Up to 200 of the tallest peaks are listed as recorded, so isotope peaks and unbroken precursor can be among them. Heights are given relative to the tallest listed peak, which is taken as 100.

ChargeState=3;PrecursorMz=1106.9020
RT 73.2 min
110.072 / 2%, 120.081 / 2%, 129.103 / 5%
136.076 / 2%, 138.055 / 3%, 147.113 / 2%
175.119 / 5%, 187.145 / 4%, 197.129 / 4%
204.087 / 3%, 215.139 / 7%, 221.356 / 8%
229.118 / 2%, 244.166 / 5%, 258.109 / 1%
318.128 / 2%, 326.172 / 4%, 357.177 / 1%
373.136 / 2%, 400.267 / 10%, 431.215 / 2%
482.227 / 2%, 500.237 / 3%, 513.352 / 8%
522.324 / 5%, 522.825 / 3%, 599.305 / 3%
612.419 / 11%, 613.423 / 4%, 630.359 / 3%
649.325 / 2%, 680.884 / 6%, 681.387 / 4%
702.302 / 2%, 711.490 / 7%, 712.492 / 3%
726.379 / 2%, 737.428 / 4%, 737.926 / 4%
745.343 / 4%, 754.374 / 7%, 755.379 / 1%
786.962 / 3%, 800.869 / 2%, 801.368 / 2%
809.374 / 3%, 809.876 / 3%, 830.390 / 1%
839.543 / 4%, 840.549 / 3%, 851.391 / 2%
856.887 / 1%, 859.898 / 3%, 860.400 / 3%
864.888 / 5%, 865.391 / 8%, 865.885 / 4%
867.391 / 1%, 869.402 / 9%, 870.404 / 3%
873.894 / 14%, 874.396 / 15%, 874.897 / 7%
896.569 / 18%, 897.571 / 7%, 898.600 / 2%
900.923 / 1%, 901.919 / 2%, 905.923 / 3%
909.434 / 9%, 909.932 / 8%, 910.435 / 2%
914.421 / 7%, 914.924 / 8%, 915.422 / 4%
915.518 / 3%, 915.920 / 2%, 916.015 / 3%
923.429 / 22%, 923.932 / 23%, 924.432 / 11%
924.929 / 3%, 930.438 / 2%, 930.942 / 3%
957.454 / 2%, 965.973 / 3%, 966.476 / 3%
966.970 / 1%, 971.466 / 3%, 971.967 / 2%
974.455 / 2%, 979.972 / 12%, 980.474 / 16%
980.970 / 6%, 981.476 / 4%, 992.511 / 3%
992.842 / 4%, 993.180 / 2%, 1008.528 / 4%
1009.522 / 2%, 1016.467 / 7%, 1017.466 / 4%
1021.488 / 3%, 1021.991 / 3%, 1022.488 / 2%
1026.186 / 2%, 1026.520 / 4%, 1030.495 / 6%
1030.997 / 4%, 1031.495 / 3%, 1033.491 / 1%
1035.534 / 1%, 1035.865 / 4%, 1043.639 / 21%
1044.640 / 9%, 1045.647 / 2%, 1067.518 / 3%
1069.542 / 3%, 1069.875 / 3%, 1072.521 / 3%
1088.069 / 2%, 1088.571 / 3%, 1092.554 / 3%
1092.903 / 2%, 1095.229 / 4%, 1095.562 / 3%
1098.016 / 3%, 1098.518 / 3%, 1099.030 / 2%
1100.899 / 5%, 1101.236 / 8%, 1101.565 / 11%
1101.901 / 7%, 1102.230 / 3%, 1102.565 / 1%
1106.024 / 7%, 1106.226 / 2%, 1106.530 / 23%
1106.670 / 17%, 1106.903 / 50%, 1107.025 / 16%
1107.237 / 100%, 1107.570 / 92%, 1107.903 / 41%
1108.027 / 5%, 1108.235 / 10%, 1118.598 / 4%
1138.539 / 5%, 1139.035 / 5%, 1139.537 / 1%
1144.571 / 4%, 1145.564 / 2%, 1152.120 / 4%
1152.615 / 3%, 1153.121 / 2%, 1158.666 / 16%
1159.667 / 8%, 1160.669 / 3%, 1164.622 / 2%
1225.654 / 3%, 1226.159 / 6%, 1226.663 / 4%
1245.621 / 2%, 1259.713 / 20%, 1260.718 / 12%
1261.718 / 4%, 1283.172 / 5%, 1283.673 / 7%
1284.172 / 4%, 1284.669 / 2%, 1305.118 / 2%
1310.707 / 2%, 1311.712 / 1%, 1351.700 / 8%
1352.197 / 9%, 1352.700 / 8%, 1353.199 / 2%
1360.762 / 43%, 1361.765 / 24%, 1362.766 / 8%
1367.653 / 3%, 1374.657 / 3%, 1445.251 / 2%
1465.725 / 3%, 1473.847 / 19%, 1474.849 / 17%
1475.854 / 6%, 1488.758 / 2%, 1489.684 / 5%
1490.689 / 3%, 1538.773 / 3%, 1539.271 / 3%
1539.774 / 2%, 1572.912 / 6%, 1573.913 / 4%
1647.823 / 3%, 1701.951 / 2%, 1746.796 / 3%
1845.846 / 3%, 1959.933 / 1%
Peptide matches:
1. LTESSVHDFKTEDQEVITTDFGQVVLRPK [near certain, 99%]
Modified residues: none | Chemical formula: C146H232N38O50 | Error: +1.9 ppm | Matched intensity: 81% | Cleavages seen: 26 of 28 | Neutral mass: 3317.684 Da
Peak annotations: 147.113: y1 | 244.166: y2 | 400.267: y3 | 513.352: y4 | 612.419: y5 | 711.490: y6 | 839.543: y7 | 896.569: y8 | 1043.639: y9 | 522.324: y9++ | 1158.666: y10 | 1259.713: y11 | 630.359: y11++ | 1360.762: y12 | 680.884: y12++ | 1473.847: y13 | 737.428: y13++ | 1572.912: y14 | 786.962: y14++ | 1701.951: y15 | 915.518: y16++ | 1088.069: y19++ | 1152.120: y20++ | 1225.654: y21++ | 1283.172: y22++ | 1351.700: y23++ | 992.511: y26+++ | 215.139: b2 | 431.215: b4 | 754.374: b7 | 869.402: b8 | 1016.467: b9 | 1144.571: b10 | 1245.621: b11 | 1374.657: b12 | 1489.684: b13 | 745.343: b13++ | 809.374: b14++ | 1746.796: b15 | 873.894: b15++ | 1845.846: b16 | 923.429: b16++ | 979.972: b17++ | 1030.495: b18++ | 1138.539: b20++ | 129.103: y1-H2O | 197.129: b2-H2O | 326.172: b3-H2O | 500.237: b5-H2O | 599.305: b6-H2O | 851.391: b8-H2O | 800.869: b14-NH3++ | 864.888: b15-H2O++ | 865.391: b15-NH3++ | 914.421: b16-H2O++ | 971.466: b17-NH3++ | 1021.488: b18-H2O++ | 187.145: a2 | 726.379: a7 | 1100.899: precursor-H2O+++ | 1106.903: precursor+++ | 229.118: int. EV | 258.109: int. QE | 318.128: int. TES | 357.177: int. QEV | 373.136: int. EDQ | 110.072: imm(H) | 120.081: imm(F) | 522.825: y9++ 13C | 613.423: y5 13C | 681.387: y12++ 13C | 712.492: y6 13C | 737.926: y13++ 13C | 755.379: b7 13C | 801.368: b14-NH3++ 13C | 809.876: b14++ 13C | 840.549: y7 13C | 870.404: b8 13C | 874.396: b15++ 13C | 874.897: b15++ 13C2 | 897.571: y8 13C | 914.924: b16-H2O++ 13C | 915.422: b16-H2O++ 13C2 | 915.920: b16-H2O++ 13C3 | 916.015: y16++ 13C | 923.932: b16++ 13C | 924.432: b16++ 13C2 | 924.929: b16++ 13C3 | 971.967: b17-NH3++ 13C | 980.474: b17++ 13C | 980.970: b17++ 13C2 | 981.476: b17++ 13C3 | 992.842: y26+++ 13C | 993.180: y26+++ 13C2 | 1017.466: b9 13C | 1021.991: b18-H2O++ 13C | 1022.488: b18-H2O++ 13C2 | 1030.997: b18++ 13C | 1031.495: b18++ 13C2 | 1044.640: y9 13C | 1045.647: y9 13C2 | 1088.571: y19++ 13C | 1101.236: precursor-H2O+++ 13C | 1101.565: precursor-H2O+++ 13C2 | 1101.901: precursor-H2O+++ 13C3 | 1107.237: precursor+++ 13C | 1107.570: precursor+++ 13C2 | 1107.903: precursor+++ 13C3 | 1139.035: b20++ 13C | 1139.537: b20++ 13C2 | 1152.615: y20++ 13C | 1153.121: y20++ 13C2 | 1159.667: y10 13C | 1160.669: y10 13C2 | 1226.159: y21++ 13C | 1226.663: y21++ 13C2 | 1260.718: y11 13C | 1261.718: y11 13C2 | 1283.673: y22++ 13C | 1284.172: y22++ 13C2 | 1284.669: y22++ 13C3 | 1352.197: y23++ 13C | 1352.700: y23++ 13C2 | 1353.199: y23++ 13C3 | 1361.765: y12 13C | 1362.766: y12 13C2 | 1474.849: y13 13C | 1475.854: y13 13C2 | 1490.689: b13 13C | 1573.913: y14 13C

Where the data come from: The sample material stems from Homo sapiens. The sample: material: bladder tissue; method: LC-MS/MS, Q Exactive HF. Protease used: trypsin. The experiment used HCD for fragmentation.